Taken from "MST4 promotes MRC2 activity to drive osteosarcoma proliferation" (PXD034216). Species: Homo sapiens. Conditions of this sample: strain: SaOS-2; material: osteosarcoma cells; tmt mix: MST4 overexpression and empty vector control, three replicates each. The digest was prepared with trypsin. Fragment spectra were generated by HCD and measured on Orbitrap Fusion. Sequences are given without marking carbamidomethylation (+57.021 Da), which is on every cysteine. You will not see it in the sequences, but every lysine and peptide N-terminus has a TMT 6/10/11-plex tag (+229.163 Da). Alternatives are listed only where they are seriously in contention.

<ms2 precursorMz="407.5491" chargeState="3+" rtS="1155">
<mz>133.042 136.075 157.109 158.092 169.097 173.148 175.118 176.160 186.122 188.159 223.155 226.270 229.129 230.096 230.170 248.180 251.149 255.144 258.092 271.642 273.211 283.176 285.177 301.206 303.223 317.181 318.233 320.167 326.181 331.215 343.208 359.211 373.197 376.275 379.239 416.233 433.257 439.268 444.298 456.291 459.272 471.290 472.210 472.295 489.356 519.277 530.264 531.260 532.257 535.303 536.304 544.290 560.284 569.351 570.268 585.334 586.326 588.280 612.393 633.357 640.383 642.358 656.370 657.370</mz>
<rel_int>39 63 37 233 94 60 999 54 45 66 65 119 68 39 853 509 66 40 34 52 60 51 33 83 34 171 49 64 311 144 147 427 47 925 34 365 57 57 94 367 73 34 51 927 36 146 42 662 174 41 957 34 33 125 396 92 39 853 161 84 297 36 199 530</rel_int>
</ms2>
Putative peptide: ADDGPCK 0.98
Molecular formula: C45[13C]8H87N11[15N]2O17S | Precursor error: -1.5 ppm | Share of listed intensity explained: 43% | Protein's organism: Homo sapiens | Order taken from the database: none
Interpreted peaks: 133.04 -> imm. C(cam), 230.17 -> tag ion, 273.21 -> a1, 301.21 -> b1, 317.18 -> y3^2, 376.28 -> y1, 416.23 -> b2, 519.28 -> y2-NH3, 531.26 -> b3, 536.30 -> y2, 560.28 -> a4, 570.27 -> b4-H2O, 588.28 -> b4, 633.36 -> y3